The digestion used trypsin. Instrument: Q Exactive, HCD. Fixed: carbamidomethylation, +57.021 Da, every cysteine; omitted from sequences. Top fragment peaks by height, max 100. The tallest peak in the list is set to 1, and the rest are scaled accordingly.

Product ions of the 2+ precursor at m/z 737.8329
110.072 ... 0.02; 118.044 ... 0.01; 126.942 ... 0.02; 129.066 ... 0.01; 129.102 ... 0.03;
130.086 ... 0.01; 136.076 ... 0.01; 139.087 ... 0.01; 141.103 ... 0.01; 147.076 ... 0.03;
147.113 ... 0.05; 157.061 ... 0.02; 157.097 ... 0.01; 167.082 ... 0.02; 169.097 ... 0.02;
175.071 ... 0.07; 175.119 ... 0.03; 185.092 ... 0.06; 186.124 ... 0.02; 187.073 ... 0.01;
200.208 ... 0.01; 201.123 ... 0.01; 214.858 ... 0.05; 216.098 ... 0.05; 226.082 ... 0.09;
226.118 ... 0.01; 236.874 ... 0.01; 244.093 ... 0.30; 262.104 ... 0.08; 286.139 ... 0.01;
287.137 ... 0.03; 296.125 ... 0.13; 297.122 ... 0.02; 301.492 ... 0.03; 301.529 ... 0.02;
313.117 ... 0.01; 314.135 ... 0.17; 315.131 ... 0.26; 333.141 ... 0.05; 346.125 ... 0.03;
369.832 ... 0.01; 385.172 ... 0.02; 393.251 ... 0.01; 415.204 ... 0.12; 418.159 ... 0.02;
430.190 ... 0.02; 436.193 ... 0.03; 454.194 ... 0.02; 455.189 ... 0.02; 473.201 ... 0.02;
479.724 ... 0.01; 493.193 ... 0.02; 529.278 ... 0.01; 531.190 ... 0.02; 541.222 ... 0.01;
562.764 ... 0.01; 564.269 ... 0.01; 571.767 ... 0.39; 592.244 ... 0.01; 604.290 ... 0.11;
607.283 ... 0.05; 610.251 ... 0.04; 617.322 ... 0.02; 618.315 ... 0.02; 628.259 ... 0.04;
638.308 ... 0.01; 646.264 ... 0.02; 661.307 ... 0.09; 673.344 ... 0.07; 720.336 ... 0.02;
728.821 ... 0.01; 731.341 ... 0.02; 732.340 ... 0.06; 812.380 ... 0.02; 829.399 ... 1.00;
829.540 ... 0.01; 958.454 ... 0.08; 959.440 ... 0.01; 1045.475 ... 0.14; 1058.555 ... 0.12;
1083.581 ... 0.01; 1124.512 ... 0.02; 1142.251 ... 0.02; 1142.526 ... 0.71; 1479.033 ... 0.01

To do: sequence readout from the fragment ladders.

Taking the precursor at m/z 737.8329 with its charge of 2+, we get a neutral mass of 1473.651 Da.

From a start of water plus a proton (19.018), the y ions read from the C-terminal end:
y1 175.119: +156.101 = R
y3 436.193: +261.074 = possibly C(+57.02) + T, or M(+15.99) + N
y5 604.290: +168.097 = possibly A + P
y6 661.307: +57.017 = G
y7 732.340: +71.033 = A
y8 829.399: +97.059 = P
y9 958.454: +129.055 = E
y10 1045.475: +87.021 = S
y11 1142.526: +97.051 = P
Gap between the last y ion and the whole peptide (MH+): 332.13 = residues not identified by this step

The b series is read from the N-terminus and starts from a proton (1.007):
b2 175.071: +174.064 = a gap consistent with S + S
b3 262.104: +87.033 = S
b4 333.141: +71.037 = A
b5 430.190: +97.049 = P
b7 646.264: +216.074 = possibly D + T, or E + S

Sequence with mass gaps: (174.064 Da)SAPSEPAG(168.097 Da)(261.074 Da)R.

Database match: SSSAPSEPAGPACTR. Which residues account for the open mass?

The gap of 174.064 is SS, calculated 174.064.
The gap of 168.097 is PA, calculated 168.090.
The gap of 261.074 is C(cam)T, calculated 261.078.
The whole peptide comes to 1473.652 Da, against 1473.651 measured.

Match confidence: 0.99
Marked peaks:
y8 829.40
y11 1142.53
y11++ 571.77
b3-H2O 244.09
b4-H2O 315.13
internal PSE 314.14
y10 1045.48
internal PSE-H2O 296.13
y8++ 415.20
y5 604.29
y6 661.31
b3 262.10
y9 958.45
b2 175.07
internal PS 185.09
y7 732.34
b4 333.14
y12++ 607.28
b7-H2O 628.26
y1 175.12
y3 436.19
a2 147.08
internal PS-H2O 167.08
y11-H2O 1124.51
internal AP 169.10
b7 646.26
y8-NH3 812.38
b2-H2O 157.06
b5 430.19
internal APSE 385.17
y9++ 479.72
parent-H2O++ 728.82
internal PAG 226.12
y11-H2O++ 562.76
internal PS-CO 157.10
internal AP-CO 141.10
internal AG 129.07